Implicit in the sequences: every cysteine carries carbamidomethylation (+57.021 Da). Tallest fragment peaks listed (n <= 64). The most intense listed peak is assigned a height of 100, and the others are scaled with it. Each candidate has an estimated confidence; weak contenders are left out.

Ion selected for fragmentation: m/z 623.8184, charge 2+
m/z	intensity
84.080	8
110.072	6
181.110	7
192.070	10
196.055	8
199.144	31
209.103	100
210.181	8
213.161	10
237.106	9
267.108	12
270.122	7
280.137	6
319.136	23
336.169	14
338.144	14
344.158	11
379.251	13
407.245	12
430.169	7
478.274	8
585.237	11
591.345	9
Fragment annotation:
y(2)	319.136
y(4)	585.237
b(2)	199.144
b(4)	407.245
b(5)	478.274
b(6)	591.345
y(3)-H2O	430.169
internal AHA	280.137
internal AHE	338.144
immonium H	110.072
Call: VVAHALAHEYH - almost certain, 99%
Mods: none | Calculated mass: 1245.6255 Da | Error: -2.6 ppm | Backbone bonds with an ion: 6 of 10 | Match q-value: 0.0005 | Precursor neutral mass: 1245.622 Da | Order not shown by the fragments: A3-H4, H8-E9, Y10-H11

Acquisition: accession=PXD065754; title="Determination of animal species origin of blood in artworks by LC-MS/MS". The sample: extract: tryptic peptide digest. Proteins were cut into peptides with trypsin. Which instrument? timsTOF HT.